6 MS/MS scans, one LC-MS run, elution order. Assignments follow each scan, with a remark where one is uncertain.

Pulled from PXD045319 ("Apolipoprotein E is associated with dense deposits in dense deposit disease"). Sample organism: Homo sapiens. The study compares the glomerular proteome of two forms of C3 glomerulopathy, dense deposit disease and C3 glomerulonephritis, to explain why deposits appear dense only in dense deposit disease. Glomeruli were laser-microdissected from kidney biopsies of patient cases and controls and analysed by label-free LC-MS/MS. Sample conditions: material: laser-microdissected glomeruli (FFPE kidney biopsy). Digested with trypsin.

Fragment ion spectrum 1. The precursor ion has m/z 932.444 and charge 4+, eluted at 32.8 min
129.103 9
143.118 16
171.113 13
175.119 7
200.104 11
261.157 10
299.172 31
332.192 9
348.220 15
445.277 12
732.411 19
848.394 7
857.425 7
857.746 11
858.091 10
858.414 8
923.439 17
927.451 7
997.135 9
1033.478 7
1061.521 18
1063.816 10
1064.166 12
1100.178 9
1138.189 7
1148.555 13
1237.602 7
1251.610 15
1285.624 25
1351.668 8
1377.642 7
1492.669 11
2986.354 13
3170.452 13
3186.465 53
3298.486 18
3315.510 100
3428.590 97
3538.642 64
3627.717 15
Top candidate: not identified
Precursor neutral mass: 3725.747 Da

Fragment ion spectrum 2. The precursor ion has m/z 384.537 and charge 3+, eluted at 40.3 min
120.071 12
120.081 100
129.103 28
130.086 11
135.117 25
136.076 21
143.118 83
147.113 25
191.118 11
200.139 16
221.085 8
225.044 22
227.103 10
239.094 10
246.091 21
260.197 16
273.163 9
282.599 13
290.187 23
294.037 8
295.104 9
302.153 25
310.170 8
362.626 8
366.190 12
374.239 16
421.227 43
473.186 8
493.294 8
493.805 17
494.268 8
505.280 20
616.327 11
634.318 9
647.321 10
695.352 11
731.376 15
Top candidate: FK[+14.0157]MPEMNIK (strong)
Cleavages seen: 7 of 8 | Precursor neutral mass: 1150.589 Da
Interpreted peaks: F immonium = 120.081, y1-H2O = 129.103, y1-NH3 = 130.086, y1 = 147.113, int PE = 227.103, int MN = 246.091, y2 = 260.197, b2-NH3 = 273.163, b2 = 290.187, y6++ = 366.190, y3 = 374.239, b3 = 421.227, y4 = 505.280, y5 = 634.318, b5 = 647.321, y6 = 731.376

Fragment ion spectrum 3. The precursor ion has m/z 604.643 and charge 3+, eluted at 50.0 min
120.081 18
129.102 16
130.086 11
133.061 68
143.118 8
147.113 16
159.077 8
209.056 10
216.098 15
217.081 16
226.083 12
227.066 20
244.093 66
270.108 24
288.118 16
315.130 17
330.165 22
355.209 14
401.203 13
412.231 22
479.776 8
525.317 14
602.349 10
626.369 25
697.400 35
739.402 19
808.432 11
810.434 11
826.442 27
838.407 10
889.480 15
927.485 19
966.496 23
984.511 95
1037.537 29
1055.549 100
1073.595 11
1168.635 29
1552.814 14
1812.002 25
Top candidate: DQASQ[+0.9840]LLAGTEATLGHAK (strong)
Cleavages seen: 13 of 17 | Precursor neutral mass: 1810.907 Da
Interpreted peaks: y1-H2O = 129.102, y1-NH3 = 130.086, y1 = 147.113, int AS = 159.077, a2 = 216.098, int SQ[+0.9840] = 217.081, b2-H2O = 226.083, b2-NH3 = 227.066, b2 = 244.093, int ASQ[+0.9840]-H2O = 270.108, int ASQ[+0.9840] = 288.118, b3 = 315.130, int SQ[+0.9840]L = 330.165, y3 = 355.209, int ASQ[+0.9840]L = 401.203, y4 = 412.231, y5 = 525.317, y6 = 626.369, y7 = 697.400, y8-H2O = 808.432, y8 = 826.442, y9 = 927.485, y10-H2O = 966.496, y10 = 984.511, y11-H2O = 1037.537, y11 = 1055.549, y12 = 1168.635

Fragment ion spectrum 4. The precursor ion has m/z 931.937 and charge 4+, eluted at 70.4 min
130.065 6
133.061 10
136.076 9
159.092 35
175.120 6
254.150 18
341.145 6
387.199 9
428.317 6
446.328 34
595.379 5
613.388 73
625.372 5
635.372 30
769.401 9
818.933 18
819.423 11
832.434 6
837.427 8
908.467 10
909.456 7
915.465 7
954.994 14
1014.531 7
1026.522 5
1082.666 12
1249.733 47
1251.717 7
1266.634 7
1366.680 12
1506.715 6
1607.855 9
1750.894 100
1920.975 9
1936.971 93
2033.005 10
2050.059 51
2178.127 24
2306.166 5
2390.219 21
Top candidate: YFAHSILTVSEEEWN[+0.9840]TGQTYTC[+57.0215]VVAHEALPN[+0.9840]R (very weak); YFAHSILTVSEEEWNTGQ[+0.9840]TYTC[+57.0215]VVAHEALPN[+0.9840]R (very weak)
The fragments leave the site open.
Precursor neutral mass: 3723.719 Da
Interpreted peaks for the leading candidate: Y immonium = 136.076, W immonium = 159.092, y1 = 175.120, y3 = 387.199, y7-H2O = 819.423, b7 = 832.434, y7 = 837.427, y8 = 908.467, b8-H2O = 915.465, b9-H2O = 1014.531, y11 = 1266.634, b13 = 1506.715

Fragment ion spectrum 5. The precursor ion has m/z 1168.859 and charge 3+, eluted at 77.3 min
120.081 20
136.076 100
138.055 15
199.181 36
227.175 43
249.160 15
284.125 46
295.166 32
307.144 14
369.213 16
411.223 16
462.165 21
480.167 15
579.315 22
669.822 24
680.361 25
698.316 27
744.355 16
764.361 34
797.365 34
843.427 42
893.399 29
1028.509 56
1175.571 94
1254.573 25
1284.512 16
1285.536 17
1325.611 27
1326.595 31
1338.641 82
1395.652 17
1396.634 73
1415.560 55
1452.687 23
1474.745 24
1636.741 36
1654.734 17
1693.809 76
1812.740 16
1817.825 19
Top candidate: SHC[+57.0215]IAEVENDEMPADLPSLAADFVESK[+27.9949]DVC[+57.0215]K (weak)
Precursor neutral mass: 3503.555 Da
Interpreted peaks: F immonium = 120.081, int PAD = 284.125, y2 = 307.144, int PSLA = 369.213, y6 = 764.361, b7 = 797.365, y7 = 893.399, y21++ = 1175.571, y10 = 1254.573, b11 = 1284.512, y11 = 1325.611, y25-NH3++ = 1395.652, y12 = 1396.634, b12 = 1415.560, y15 = 1693.809

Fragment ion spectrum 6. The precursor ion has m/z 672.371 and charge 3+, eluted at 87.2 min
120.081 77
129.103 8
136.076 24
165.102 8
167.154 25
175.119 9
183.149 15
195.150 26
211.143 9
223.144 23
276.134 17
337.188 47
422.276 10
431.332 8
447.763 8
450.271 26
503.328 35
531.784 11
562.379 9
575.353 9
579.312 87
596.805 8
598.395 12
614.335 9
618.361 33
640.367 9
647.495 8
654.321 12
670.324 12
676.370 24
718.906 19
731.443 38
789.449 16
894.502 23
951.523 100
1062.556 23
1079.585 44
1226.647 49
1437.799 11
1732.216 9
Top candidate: TDLETAFRKGYGILPGFK at M+2 (very weak)
Precursor neutral mass: 2014.091 Da (M+2 peak)
Interpreted peaks: F immonium = 120.081, y1-H2O = 129.103, Y immonium = 136.076, y8++ = 447.763, b9++ = 531.784, y11++ = 618.361, b12++ = 670.324, y13-NH3++ = 718.906, y7 = 731.443, y8 = 894.502, y9 = 951.523, b9 = 1062.556